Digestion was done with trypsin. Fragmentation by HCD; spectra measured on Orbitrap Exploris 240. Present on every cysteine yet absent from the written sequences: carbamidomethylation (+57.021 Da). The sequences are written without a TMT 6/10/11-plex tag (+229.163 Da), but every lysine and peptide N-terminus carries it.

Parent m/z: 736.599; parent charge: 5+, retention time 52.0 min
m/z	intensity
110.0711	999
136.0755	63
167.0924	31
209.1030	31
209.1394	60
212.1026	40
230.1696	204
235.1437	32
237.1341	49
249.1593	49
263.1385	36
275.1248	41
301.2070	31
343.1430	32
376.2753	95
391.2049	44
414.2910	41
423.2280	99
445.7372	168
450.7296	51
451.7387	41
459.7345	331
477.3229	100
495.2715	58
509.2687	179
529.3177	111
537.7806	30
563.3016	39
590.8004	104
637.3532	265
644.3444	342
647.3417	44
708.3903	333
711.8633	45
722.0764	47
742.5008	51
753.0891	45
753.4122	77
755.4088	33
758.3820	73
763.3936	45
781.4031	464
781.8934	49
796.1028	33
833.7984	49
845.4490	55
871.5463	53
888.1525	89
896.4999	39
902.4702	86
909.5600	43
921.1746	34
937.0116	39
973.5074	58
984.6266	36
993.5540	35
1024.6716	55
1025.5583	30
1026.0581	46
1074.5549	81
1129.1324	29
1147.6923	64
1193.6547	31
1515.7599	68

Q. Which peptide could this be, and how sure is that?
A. ALN(deam)DHHVYLEGTLLKPNMVTAGHACTK
Match confidence: 99%
Could also be: -

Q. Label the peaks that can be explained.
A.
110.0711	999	H immonium
136.0755	63	Y immonium
167.0924	31	unassigned
209.1030	31	int. HA
209.1394	60	int. HV-CO
212.1026	40	int. PN
230.1696	204	whole tag
235.1437	32	int. VY-CO
237.1341	49	int. HV
249.1593	49	unassigned
263.1385	36	int. VY
275.1248	41	int. HH
301.2070	31	b1
343.1430	32	int. PNM
376.2753	95	y1
391.2049	44	b5++
414.2910	41	b2
423.2280	99	y5++
445.7372	168	unassigned
450.7296	51	b6-H2O++
451.7387	41	y6++
459.7345	331	b6++
477.3229	100	y2
495.2715	58	unassigned
509.2687	179	b7++
529.3177	111	b3
537.7806	30	y8++
563.3016	39	unassigned
590.8004	104	b8++
637.3532	265	y3
644.3444	342	b4
647.3417	44	b9++
708.3903	333	y4
711.8633	45	b10++
722.0764	47	b15+++
742.5008	51	unassigned
753.0891	45	y17+++
753.4122	77	a5
755.4088	33	unassigned
758.3820	73	y12++
763.3936	45	b5-H2O
781.4031	464	b5
781.8934	49	b12-H2O++
796.1028	33	y18+++
833.7984	49	y19+++
845.4490	55	y5
871.5463	53	unassigned
888.1525	89	y20+++
896.4999	39	unassigned
902.4702	86	y6
909.5600	43	unassigned
921.1746	34	y21+++
937.0116	39	y13++
973.5074	58	y7
984.6266	36	unassigned
993.5540	35	y14++
1024.6716	55	unassigned
1025.5583	30	unassigned
1026.0581	46	unassigned
1074.5549	81	y8
1129.1324	29	y17++
1147.6923	64	unassigned
1193.6547	31	y18++
1515.7599	68	y12

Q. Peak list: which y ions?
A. y1, y2, y3, y4, y5, y6, y7, y8, y12, y13, y14, y17, y18, y19, y20 and y21.

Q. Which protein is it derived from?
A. Fructose-bisphosphate aldolase B (Aldob, Q91Y97), residues 216 to 242.

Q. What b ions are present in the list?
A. b1, b2, b3, b4, b5, b6, b7, b8, b9, b10 and b15.